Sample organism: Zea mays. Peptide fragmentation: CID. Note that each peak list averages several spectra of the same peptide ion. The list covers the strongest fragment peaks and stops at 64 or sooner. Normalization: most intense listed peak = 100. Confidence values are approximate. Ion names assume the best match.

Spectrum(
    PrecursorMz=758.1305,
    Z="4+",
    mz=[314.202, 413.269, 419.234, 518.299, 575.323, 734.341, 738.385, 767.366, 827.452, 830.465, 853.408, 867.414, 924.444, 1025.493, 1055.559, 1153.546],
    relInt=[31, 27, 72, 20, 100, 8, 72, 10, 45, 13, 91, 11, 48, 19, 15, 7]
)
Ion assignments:
419.234  y3
518.299  y4
575.323  y5
738.385  y6
853.408  y7
924.444  y8
1025.493  y9
1153.546  y11
314.202  b3
413.269  b4
827.452  b7
Sequences that fit:
- SLLVWDLTNPVHSTPESGATADYGVPFR (prob. 90%)
Modified residues: none; Molecular formula: C137H205N35O43; Calculated monoisotopic mass: 3028.4931 Da; Bonds covered: 11 of 27; Residues whose order the peaks leave open: S1-L3, W5-L7, T8-S17, G18-A19, P26-R28